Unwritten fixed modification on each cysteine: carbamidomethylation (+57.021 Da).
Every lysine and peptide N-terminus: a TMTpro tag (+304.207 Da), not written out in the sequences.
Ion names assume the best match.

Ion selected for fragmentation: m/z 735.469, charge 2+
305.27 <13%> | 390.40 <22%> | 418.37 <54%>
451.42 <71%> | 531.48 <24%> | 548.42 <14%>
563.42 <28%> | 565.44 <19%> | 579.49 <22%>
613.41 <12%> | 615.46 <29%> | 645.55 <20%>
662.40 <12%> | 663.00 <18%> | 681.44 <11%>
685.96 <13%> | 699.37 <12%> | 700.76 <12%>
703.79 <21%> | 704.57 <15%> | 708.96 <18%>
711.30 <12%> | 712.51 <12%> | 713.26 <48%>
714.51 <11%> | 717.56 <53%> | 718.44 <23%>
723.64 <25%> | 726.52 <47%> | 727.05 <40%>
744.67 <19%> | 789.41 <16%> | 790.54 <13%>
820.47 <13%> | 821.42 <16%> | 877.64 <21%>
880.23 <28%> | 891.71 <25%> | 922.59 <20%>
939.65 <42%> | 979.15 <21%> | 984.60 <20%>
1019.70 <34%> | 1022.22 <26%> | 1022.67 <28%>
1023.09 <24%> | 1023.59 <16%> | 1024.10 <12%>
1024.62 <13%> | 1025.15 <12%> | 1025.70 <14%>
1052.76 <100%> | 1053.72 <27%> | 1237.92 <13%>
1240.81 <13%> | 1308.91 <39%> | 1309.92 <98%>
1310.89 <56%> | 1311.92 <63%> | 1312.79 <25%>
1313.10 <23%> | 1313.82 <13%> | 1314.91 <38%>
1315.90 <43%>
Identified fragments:
* 451.42 = y1
* 579.49 = y2
* 939.65 = y5
* 1052.76 = y6
* 418.37 = b1
* 531.48 = b2
* 645.55 = b3
* 744.67 = b4
* 891.71 = b5
* 1019.70 = b6
* 922.59 = y5-NH3
* 390.40 = a1
* 1053.72 = y6 isotope
Leading candidate: ILNVFQK
Confidence: near certain
Elemental formula: C57[13C]14H118N12[15N]4O16
Calculated monoisotopic mass: 1468.9263 Da
Explained intensity: 28%
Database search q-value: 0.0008

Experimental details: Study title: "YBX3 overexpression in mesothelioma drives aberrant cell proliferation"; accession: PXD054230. The biological source of the sample is Homo sapiens. Sample conditions: material: cultured cells; extract: OOPS interface (RNA-bound proteins); mixed conditions: mesothelioma patient-derived cell lines 7T, 8T, 13T and healthy primary control cells. Enzymatic digestion was performed using trypsin. Fragmentation by CID; spectra measured on Orbitrap Fusion Lumos. Fragments were measured at unit resolution, so match them within 0.5 m/z.